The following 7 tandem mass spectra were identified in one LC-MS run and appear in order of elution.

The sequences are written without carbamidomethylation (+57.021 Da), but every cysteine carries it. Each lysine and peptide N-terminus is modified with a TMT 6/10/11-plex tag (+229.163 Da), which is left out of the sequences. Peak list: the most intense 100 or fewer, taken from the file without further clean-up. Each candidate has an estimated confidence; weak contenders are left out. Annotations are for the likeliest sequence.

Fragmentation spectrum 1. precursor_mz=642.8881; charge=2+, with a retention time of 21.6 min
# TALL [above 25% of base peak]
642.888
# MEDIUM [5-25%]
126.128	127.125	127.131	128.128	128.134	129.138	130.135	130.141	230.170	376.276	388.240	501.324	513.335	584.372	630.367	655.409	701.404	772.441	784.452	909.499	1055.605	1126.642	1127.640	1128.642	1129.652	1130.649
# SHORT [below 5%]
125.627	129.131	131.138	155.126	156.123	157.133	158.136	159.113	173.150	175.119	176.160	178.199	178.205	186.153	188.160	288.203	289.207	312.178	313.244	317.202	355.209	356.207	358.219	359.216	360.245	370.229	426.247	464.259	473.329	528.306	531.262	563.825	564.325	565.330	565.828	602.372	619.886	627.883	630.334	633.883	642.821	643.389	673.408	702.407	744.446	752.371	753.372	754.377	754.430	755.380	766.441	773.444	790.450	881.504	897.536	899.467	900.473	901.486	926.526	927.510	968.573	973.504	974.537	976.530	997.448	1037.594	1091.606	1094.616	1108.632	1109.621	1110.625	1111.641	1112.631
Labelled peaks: 376.276 y1 +K | 513.335 y2 +H | 584.372 y3 +A | 655.409 y4 +A | 784.452 y5 +E | 897.536 y6 +L | 968.573 y7 +A | 317.202 b1 +S | 388.240 b2 +A | 501.324 b3 +L | 630.367 b4 +E | 701.404 b5 +A | 772.441 b6 +A | 909.499 b7 +H | 766.441 y5-18 | 370.229 b2-18 | 754.430 b6-18 | 289.207 a1 | 360.245 a2 | 473.329 a3 | 602.372 a4 | 673.408 a5 | 744.446 a6 | 881.504 a7 | 633.883 precursor-18^2+ | 642.888 precursor^2+ | 230.170 intact tag | 126.128 reporter ion | 127.125 reporter ion | 127.131 reporter ion | 128.128 reporter ion | 128.134 reporter ion | 129.131 reporter ion | 129.138 reporter ion | 130.135 reporter ion | 130.141 reporter ion | 131.138 reporter ion | 643.389 precursor^2+ isotope | 702.407 b5 isotope | 773.444 b6 isotope
Proposed sequence: SALEAAHK, 99%
Monoisotopic mass: 1283.7603 Da
Matched intensity: 77%

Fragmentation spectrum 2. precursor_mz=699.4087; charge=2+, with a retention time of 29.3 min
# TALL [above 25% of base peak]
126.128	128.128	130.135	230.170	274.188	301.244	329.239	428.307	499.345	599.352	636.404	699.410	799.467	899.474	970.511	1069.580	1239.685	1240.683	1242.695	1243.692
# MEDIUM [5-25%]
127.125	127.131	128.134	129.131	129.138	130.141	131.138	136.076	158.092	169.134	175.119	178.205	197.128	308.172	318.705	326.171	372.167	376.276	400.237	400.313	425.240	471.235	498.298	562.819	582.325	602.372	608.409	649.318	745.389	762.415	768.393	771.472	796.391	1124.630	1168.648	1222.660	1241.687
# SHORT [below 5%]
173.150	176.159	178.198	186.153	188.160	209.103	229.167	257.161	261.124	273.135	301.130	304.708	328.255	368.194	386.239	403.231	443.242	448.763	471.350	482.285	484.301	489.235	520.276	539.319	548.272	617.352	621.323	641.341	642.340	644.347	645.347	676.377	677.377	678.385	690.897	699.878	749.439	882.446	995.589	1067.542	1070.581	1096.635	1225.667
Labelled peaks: 175.119 y1 +R | 274.188 y2 +V | 403.231 y3 +E | 599.352 y5 +PV | 762.415 y6 +Y | 899.474 y7 +H | 970.511 y8 +A | 1069.580 y9 +V | 329.239 b1 +V | 428.307 b2 +V | 499.345 b3 +A | 636.404 b4 +H | 799.467 b5 +Y | 400.237 b5^2+ | 448.763 b6^2+ +P | 995.589 b7 +V | 498.298 b7^2+ | 1124.630 b8 +E | 562.819 b8^2+ | 158.092 y1-17 | 257.161 y2-17 | 582.325 y5-17 | 745.389 y6-17 | 882.446 y7-17 | 301.244 a1 | 400.313 a2 | 471.350 a3 | 608.409 a4 | 771.472 a5 | 1096.635 a8 | 690.897 precursor-17^2+ | 699.410 precursor^2+ | 169.134 internal-PV-28 | 197.128 internal-PV | 209.103 internal-AH | 261.124 internal-YP | 273.135 internal-HY-28 | 301.130 internal-HY | 308.172 internal-VAH | 326.171 internal-PVE | 372.167 internal-AHY | 425.240 internal-PVEV | 471.235 internal-VAHY | 489.235 internal-YPVE | 136.076 imm. Y | 230.170 intact tag | 126.128 reporter ion | 127.125 reporter ion | 127.131 reporter ion | 128.128 reporter ion | 128.134 reporter ion | 129.131 reporter ion | 129.138 reporter ion | 130.135 reporter ion | 130.141 reporter ion | 131.138 reporter ion | 1070.581 y9 isotope
Proposed sequence: VVAHYPVEVR, 99%
Monoisotopic mass: 1396.8030 Da
Matched intensity: 76%

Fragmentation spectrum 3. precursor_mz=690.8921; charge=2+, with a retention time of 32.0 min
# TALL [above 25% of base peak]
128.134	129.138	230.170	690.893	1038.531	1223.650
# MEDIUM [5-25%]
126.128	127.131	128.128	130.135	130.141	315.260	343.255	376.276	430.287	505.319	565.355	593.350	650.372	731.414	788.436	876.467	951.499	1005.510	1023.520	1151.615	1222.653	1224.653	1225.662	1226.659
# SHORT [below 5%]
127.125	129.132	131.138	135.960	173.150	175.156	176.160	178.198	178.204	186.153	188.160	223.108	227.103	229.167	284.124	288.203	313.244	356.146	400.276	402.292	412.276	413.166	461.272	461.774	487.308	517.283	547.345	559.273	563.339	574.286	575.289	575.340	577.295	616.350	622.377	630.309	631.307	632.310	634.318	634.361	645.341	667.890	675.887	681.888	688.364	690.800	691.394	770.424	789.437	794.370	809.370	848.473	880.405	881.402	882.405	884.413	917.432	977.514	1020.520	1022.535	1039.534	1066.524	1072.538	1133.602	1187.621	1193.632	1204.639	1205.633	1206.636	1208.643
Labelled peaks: 376.276 y1 +K | 505.319 y2 +E | 634.361 y3 +E | 731.414 y4 +P | 788.436 y5 +G | 951.499 y6 +Y | 1038.531 y7 +S | 343.255 b1 +L | 430.287 b2 +S | 593.350 b3 +Y | 650.372 b4 +G | 876.467 b6 +PE | 1005.510 b7 +E | 487.308 y2-18 | 616.350 y3-18 | 770.424 y5-18 | 1020.520 y7-18 | 412.276 b2-18 | 575.340 b3-18 | 315.260 a1 | 402.292 a2 | 565.355 a3 | 622.377 a4 | 848.473 a6 | 977.514 a7 | 681.888 precursor-18^2+ | 690.893 precursor^2+ | 227.103 internal-PE | 284.124 internal-GPE | 356.146 internal-PEE | 413.166 internal-GPEE | 230.170 intact tag | 126.128 reporter ion | 127.125 reporter ion | 127.131 reporter ion | 128.128 reporter ion | 128.134 reporter ion | 129.132 reporter ion | 129.138 reporter ion | 130.135 reporter ion | 130.141 reporter ion | 131.138 reporter ion | 691.394 precursor^2+ isotope | 789.437 y5 isotope | 1039.534 y7 isotope
Proposed sequence: LSYGPEEK, 99%
Monoisotopic mass: 1379.7702 Da
Matched intensity: 76%

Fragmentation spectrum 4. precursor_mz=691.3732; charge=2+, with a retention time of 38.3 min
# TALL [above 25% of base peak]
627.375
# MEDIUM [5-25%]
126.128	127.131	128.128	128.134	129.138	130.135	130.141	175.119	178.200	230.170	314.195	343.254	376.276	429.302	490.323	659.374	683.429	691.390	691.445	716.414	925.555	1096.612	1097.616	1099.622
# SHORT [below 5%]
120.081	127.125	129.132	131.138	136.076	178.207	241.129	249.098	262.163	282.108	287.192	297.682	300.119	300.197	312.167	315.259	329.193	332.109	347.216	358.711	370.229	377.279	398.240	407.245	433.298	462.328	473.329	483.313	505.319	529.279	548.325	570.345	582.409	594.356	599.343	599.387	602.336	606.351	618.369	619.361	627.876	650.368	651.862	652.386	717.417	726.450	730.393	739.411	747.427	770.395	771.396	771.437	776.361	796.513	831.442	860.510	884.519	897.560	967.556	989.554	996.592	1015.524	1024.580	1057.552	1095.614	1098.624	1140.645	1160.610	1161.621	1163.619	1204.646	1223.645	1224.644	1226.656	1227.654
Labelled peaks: 175.119 y1 +R | 287.192 b1 +G | 747.427 b5 | 860.510 b6 +L | 989.554 b7 +E | 329.193 y3-64 | 730.393 y6-18 | 771.437 y7-64 | 884.519 y8-64 | 370.229 b2-64 | 483.313 b3-64 | 570.345 b4-64 | 683.429 b5-64 | 796.513 b6-64 | 925.555 b7-64 | 996.592 b8-64 | 659.374 precursor-64^2+ | 230.170 intact tag | 126.128 reporter ion | 127.125 reporter ion | 127.131 reporter ion | 128.128 reporter ion | 128.134 reporter ion | 129.132 reporter ion | 129.138 reporter ion | 130.135 reporter ion | 130.141 reporter ion | 131.138 reporter ion
Proposed sequence: GM(+15.99)ISLLEAM(+15.99)R, 90%
Monoisotopic mass: 1380.7308 Da
Matched intensity: 33%
Probably co-isolated: LFHVSEDPSDPNEK [z=3] - 376.276 y1 | 490.323 b2 | 505.319 y2 | 619.361 y3 | 716.414 y4 | 726.450 b4 | 831.442 y5 | 1015.524 y7 | 1057.552 b7

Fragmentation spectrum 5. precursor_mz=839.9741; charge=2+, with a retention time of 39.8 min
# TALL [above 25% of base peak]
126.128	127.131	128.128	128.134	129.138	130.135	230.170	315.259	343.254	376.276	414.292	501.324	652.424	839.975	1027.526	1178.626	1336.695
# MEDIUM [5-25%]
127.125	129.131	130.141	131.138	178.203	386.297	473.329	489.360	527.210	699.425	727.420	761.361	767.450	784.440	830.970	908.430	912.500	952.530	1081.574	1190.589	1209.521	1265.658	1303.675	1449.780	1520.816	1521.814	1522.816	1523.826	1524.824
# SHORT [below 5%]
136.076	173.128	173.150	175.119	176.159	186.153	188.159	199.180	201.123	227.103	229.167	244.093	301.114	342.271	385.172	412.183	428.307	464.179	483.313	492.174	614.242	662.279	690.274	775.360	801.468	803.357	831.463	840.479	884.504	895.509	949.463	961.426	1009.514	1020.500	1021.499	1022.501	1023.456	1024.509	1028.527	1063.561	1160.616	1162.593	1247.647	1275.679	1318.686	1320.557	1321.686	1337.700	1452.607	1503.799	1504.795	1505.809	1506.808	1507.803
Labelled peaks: 376.276 y1 +K | 489.360 y2 +L | 652.424 y3 +Y | 767.450 y4 +D | 895.509 y5 +Q | 952.530 y6 +G | 1081.574 y7 +E | 1178.626 y8 +P | 1265.658 y9 +S | 1336.695 y10 +A | 343.254 b1 +I | 414.292 b2 +A | 501.324 b3 +S | 727.420 b5 +PE | 784.440 b6 +G | 912.500 b7 +Q | 1027.526 b8 +D | 1190.589 b9 +Y | 1303.675 b10 +L | 1063.561 y7-18 | 1160.616 y8-18 | 1247.647 y9-18 | 1318.686 y10-18 | 483.313 b3-18 | 1009.514 b8-18 | 315.259 a1 | 386.297 a2 | 473.329 a3 | 699.425 a5 | 884.504 a7 | 1162.593 a9 | 1275.679 a10 | 830.970 precursor-18^2+ | 839.975 precursor^2+ | 227.103 internal-PE | 244.093 internal-QD | 301.114 internal-GQD | 385.172 internal-ASPE | 412.183 internal-PEGQ | 464.179 internal-GQDY | 527.210 internal-PEGQD | 690.274 internal-PEGQDY | 136.076 imm. Y | 230.170 intact tag | 126.128 reporter ion | 127.125 reporter ion | 127.131 reporter ion | 128.128 reporter ion | 128.134 reporter ion | 129.131 reporter ion | 129.138 reporter ion | 130.135 reporter ion | 130.141 reporter ion | 131.138 reporter ion | 840.479 precursor^2+ isotope | 1028.527 b8 isotope | 1337.700 y10 isotope
Proposed sequence: IASPEGQDYLK, 99%
Monoisotopic mass: 1677.9343 Da
Matched intensity: 82%

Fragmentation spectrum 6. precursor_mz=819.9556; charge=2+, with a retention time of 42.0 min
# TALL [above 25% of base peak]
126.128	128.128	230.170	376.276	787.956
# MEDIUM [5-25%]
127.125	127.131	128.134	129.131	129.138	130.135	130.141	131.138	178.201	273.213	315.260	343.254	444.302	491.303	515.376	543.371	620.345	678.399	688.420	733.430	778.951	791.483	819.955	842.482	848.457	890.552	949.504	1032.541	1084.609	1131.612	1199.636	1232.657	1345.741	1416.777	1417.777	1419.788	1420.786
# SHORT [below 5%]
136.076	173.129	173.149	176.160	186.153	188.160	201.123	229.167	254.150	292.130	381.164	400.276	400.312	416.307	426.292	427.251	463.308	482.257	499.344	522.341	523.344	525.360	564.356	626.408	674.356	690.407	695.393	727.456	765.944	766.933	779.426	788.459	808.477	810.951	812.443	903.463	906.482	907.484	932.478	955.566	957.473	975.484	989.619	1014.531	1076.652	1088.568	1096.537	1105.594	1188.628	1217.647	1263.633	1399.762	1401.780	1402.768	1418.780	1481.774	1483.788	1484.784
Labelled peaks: 376.276 y1 +K | 491.303 y2 +D | 620.345 y3 +E | 733.430 y4 +L | 848.457 y5 +D | 949.504 y6 +T | 1096.537 y7 +M(+15.99) | 343.254 b1 +L | 444.302 b2 +T | 543.371 b3 +V | 690.407 b4 +M(+15.99) | 906.482 b6 +TD | 1263.633 b9 +LED | 932.478 y6-17 | 1032.541 y7-64 | 1131.612 y8-64 | 1232.657 y9-64 | 426.292 b2-18 | 525.360 b3-18 | 626.408 b4-64 | 727.456 b5-64 | 842.482 b6-64 | 955.566 b7-64 | 1084.609 b8-64 | 1199.636 b9-64 | 315.260 a1 | 416.307 a2 | 515.376 a3 | 787.956 precursor-64^2+ | 810.951 precursor-18^2+ | 819.955 precursor^2+ | 230.170 intact tag | 126.128 reporter ion | 127.125 reporter ion | 127.131 reporter ion | 128.128 reporter ion | 128.134 reporter ion | 129.131 reporter ion | 129.138 reporter ion | 130.135 reporter ion | 130.141 reporter ion | 131.138 reporter ion | 788.459 precursor-64^2+ isotope | 907.484 b6 isotope
Proposed sequence: LTVM(+15.99)TDLEDK, 99%
Monoisotopic mass: 1637.8952 Da
Matched intensity: 74%

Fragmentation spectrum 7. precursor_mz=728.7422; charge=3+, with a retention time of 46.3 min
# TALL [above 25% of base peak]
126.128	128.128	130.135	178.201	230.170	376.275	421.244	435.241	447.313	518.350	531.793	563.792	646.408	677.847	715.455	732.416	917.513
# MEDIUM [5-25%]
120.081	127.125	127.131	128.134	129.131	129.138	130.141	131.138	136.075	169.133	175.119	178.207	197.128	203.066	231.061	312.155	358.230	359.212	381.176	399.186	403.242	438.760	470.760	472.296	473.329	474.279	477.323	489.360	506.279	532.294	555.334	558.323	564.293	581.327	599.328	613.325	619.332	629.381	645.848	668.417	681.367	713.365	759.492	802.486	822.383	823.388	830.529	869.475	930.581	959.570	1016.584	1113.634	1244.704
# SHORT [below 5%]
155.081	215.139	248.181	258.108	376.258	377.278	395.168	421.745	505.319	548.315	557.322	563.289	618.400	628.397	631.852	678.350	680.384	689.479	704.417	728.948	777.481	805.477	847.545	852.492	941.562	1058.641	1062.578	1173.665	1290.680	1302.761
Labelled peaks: 376.275 y1 +K | 447.313 y2 +A | 518.350 y3 +A | 646.408 y4 +Q | 759.492 y5 +L | 830.529 y6 +A | 959.570 y7 +E | 1058.641 y8 +V | 1173.665 y9 +D | 1244.704 y10 +A | 359.212 b1 +E | 472.296 b2 +L | 619.332 b3 +M(+15.99) | 732.416 b4 +L | 869.475 b5 +H | 435.241 b5^2+ | 470.760 b6^2+ +A | 506.279 b7^2+ +A | 563.792 b8^2+ +D | 613.325 b9^2+ +V | 677.847 b10^2+ +E | 713.365 b11^2+ +A | 628.397 y4-18 | 629.381 y4-17 | 941.562 y7-18 | 555.334 b3-64 | 668.417 b4-64 | 805.477 b5-64 | 1062.578 b8-64 | 1290.680 b10-64 | 704.417 a4 | 258.108 internal-AAD | 395.168 internal-HAAD | 230.170 intact tag | 126.128 reporter ion | 127.125 reporter ion | 127.131 reporter ion | 128.128 reporter ion | 128.134 reporter ion | 129.131 reporter ion | 129.138 reporter ion | 130.135 reporter ion | 130.141 reporter ion | 131.138 reporter ion | 377.278 y1 isotope | 564.293 b8^2+ isotope | 678.350 b10^2+ isotope
Proposed sequence: ELM(+15.99)LHAADVEALQAAK, 99%
Monoisotopic mass: 2183.2026 Da
Matched intensity: 58%

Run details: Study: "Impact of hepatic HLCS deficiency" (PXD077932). Sample from Mus musculus. Sample conditions: run type: fraction series; material: liver; genotype: Hlcs floxed; time: 24 h fasted; tmt mix: eGFP-injected control and iCre-injected Hlcs liver knockout; fraction: 2. The digestion used trypsin. Instrument and fragmentation method: Orbitrap Fusion Lumos, HCD.